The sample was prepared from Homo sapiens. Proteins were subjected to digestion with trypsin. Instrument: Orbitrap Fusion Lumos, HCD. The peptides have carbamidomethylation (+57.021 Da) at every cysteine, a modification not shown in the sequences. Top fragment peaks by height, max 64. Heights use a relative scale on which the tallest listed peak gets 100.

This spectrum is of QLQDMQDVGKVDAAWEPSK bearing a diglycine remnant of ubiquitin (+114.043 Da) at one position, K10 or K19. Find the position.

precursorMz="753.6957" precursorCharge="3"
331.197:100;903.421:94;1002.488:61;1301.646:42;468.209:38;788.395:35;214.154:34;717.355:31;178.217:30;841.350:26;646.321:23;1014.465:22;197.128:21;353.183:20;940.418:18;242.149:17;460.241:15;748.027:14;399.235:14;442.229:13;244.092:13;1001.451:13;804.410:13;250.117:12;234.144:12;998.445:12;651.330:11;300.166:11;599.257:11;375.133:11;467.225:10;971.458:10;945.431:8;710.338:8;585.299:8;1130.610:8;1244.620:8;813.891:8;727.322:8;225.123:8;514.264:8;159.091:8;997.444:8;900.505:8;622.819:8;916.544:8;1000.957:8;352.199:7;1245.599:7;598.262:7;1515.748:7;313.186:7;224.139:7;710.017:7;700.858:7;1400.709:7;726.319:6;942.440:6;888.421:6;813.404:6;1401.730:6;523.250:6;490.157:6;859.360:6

Fits K10, not K19: y3 at 331.197, y8 at 903.421 and y9 at 1002.488. The modification lies on K10, hence QLQDMQDVGK(+114.04)VDAAWEPSK.

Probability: 0.99
Assignments: 234.14 is y2 | 331.20 is y3 | 460.24 is y4 | 646.32 is y5 | 717.36 is y6 | 788.40 is y7 | 903.42 is y8 | 1002.49 is y9 | 1244.62 is y10 | 622.82 is y10++ | 1301.65 is y11 | 651.33 is y11++ | 1400.71 is y12 | 700.86 is y12++ | 1515.75 is y13 | 945.43 is y16++ | 242.15 is b2 | 859.36 is b7 | 313.19 is y3-H2O | 442.23 is y4-H2O | 813.40 is y14-H2O++ | 813.89 is y14-NH3++ | 1000.96 is y17-NH3++ | 224.14 is b2-H2O | 225.12 is b2-NH3 | 352.20 is b3-H2O | 353.18 is b3-NH3 | 467.23 is b4-H2O | 468.21 is b4-NH3 | 598.26 is b5-H2O | 599.26 is b5-NH3 | 726.32 is b6-H2O | 841.35 is b7-H2O | 940.42 is b8-H2O | 997.44 is b9-H2O | 214.15 is a2 | 748.03 is precursor-NH3+++ | 244.09 is internal QD | 300.17 is internal GK(+114.04) | 375.13 is internal QDM | 399.24 is internal VGK(+114.04) | 490.16 is internal DMQD | 514.26 is internal DVGK(+114.04) | 159.09 is immonium W | 1001.45 is y17-NH3++ iso1